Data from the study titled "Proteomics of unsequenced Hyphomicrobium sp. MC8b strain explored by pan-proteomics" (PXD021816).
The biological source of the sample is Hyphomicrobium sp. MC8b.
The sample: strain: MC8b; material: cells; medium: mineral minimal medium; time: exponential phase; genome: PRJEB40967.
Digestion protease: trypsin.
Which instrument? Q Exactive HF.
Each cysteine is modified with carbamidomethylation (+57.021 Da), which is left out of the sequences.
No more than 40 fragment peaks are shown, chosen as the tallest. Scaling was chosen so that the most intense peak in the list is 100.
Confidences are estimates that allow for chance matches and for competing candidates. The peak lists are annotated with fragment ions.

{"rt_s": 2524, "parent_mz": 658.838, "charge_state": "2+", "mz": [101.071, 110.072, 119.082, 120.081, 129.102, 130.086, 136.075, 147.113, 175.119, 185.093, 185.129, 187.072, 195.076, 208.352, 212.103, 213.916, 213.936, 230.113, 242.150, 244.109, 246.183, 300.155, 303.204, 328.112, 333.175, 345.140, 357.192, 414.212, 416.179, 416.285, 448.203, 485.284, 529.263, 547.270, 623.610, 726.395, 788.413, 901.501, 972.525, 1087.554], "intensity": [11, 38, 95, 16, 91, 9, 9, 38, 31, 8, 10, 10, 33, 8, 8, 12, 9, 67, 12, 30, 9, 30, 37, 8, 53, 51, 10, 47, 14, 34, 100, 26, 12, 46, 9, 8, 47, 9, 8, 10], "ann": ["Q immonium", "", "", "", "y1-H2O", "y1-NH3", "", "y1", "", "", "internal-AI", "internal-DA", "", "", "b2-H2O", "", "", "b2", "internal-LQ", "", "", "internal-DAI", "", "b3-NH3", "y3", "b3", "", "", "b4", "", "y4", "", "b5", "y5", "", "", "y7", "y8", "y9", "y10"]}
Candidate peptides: {"TQDAILQVN[Deamidated]DAK": "confident"}
Monoisotopic mass: 1315.6620 Da | Intensity explained: 58% | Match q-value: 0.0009 | From protein: Probable periplasmic serine endoprotease DegP-like (HYPDE_31993, N0B510) | Residues: 362-373 | Neutral mass: 1315.661 Da | Order not fixed by the main ion series: T1-Q2, L6-Q7, D10-A11